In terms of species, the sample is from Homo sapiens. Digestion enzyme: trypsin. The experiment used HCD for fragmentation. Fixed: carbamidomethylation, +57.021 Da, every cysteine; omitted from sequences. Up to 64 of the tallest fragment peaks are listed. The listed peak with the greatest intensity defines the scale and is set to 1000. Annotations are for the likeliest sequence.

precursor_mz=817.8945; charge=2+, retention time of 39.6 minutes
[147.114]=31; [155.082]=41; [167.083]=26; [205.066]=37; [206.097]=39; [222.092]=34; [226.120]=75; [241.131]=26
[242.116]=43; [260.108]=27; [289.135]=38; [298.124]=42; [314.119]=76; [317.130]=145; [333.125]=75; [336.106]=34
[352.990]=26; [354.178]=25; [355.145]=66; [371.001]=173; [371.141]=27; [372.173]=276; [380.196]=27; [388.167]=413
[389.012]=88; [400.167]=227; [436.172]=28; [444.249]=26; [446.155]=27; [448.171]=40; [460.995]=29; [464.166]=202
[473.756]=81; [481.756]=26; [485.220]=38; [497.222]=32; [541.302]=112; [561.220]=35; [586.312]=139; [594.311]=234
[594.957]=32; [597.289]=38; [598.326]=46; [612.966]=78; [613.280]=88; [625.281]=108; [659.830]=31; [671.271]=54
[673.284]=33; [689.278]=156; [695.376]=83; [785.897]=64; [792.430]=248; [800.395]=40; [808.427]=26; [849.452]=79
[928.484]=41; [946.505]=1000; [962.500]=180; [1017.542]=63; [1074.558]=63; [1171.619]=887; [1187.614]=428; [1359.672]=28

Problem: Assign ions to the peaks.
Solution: y1 = 147.114; int PG = 155.082; int GM[Oxidation] = 205.066; int PGA = 226.120; b3 = 260.108; a4 = 289.135; b4 = 317.130; int MGM[Oxidation] = 336.106; int PGAPG = 380.196; b5-CH4SO = 400.167; a5 = 436.172; y4 = 444.249; b5-H2O = 446.155; b5 = 464.166; y10²⁺ = 473.756; b6-CH4SO = 497.222; y5 = 541.302; b6 = 561.220; y13²⁺ = 586.312; y6 = 598.326; b8-CH4SO = 625.281; y14²⁺ = 659.830; b8-H2O = 671.271; b8 = 689.278; y7 = 695.376; precursor-CH4SO²⁺ = 785.897; y8 = 792.430; y9 = 849.452; y10 = 946.505; y11 = 1017.542; y12 = 1074.558; y13 = 1171.619

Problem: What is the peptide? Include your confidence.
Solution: GAMGM[Oxidation]PGAPGPPGPPAEK (very strong, 98%)

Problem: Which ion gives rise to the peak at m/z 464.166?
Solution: That peak, m/z 464.166, is b5: the first 5 residues (GAMGM), charge 1+.

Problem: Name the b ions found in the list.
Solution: b3, b4, b5, b6 and b8.